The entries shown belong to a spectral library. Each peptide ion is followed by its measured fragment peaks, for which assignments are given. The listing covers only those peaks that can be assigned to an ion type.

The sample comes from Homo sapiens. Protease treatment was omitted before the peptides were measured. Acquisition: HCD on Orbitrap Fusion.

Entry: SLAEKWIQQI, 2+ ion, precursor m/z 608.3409
86.096;28 (L/I immonium)
101.071;11 (Q immonium)
132.102;10 (y1)
159.092;5 (W immonium)
173.129;100 (a2)
201.087;7 (int(AE))
201.124;47 (b2)
242.150;28 (y2-H2O)
243.134;20 (y2-NH3)
260.161;27 (y2)
272.161;14 (b3)
329.182;6 (int(AEK))
370.209;11 (y3-H2O)
371.193;10 (y3-NH3)
388.220;16 (y3)
401.204;9 (b4)
508.283;7 (y8 2+)
515.262;12 (int(AEKW))
529.299;9 (b5)
542.794;47 (b9 2+)
599.337;12 (precursor-H2O 2+)
599.832;18 (precursor-NH3 2+)
687.383;8 (y5)
715.378;19 (b6)
815.477;11 (y6)
828.462;36 (b7)
944.521;11 (y7)
956.521;48 (b8)
998.532;11 (y8-NH3)
1015.558;34 (y8)
1084.579;8 (b9)
Estimated confidence: 99%

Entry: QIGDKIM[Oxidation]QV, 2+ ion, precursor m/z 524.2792
84.044;16 (Q-NH3 immonium)
84.081;8 (K-NH3 immonium)
86.096;20 (L/I immonium)
101.071;12 (a1)
118.086;7 (y1)
214.155;23 (a2)
224.139;5 (b2-H2O)
225.123;6 (b2-NH3)
228.134;9 (y2-H2O)
229.118;8 (y2-NH3)
242.150;7 (b2)
246.145;8 (y2)
393.181;7 (y3)
396.188;7 (b4-H2O)
414.235;7 (int(IGDK))
457.227;5 (b8-NH3 2+)
465.739;7 (b8 2+)
515.274;100 (precursor-H2O 2+)
638.351;11 (b6-NH3)
742.409;7 (y7-CH4SO)
785.386;12 (b7-NH3)
789.381;8 (y7-NH3)
806.407;31 (y7)
913.444;7 (b8-NH3)
Estimated confidence: 99%

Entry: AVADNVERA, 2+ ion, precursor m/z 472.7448
84.044;3 (E-H2O immonium)
87.055;5 (N immonium)
143.118;73 (a2)
159.076;3 (int(AD-CO))
171.112;40 (b2)
187.071;4 (int(AD))
230.077;4 (int(DN))
242.150;6 (b3)
246.156;6 (y2)
301.114;6 (int(ADN))
375.198;12 (y3)
387.690;7 (y7 2+)
428.220;5 (b8 2+)
437.225;3 (y8 2+)
570.288;3 (b6)
588.310;22 (y5)
685.323;3 (y6-H2O)
703.337;30 (y6)
774.373;100 (y7)
Estimated confidence: 99%

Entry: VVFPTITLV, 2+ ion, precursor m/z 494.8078
86.096;100 (L/I immonium)
118.086;49 (y1)
120.081;16 (F immonium)
171.113;8 (int(PT-CO))
171.149;18 (a2)
181.097;9 (int(PT-H2O))
187.144;13 (int(TI-CO))
199.108;9 (int(PT))
199.144;19 (b2)
215.139;10 (int(TI))
231.171;17 (y2)
332.219;6 (y3)
346.213;7 (b3)
643.405;6 (y6)
657.397;8 (b6)
740.435;17 (b7-H2O)
758.445;16 (b7)
790.472;11 (y7)
853.519;10 (b8-H2O)
871.529;12 (b8)
Estimated confidence: 99%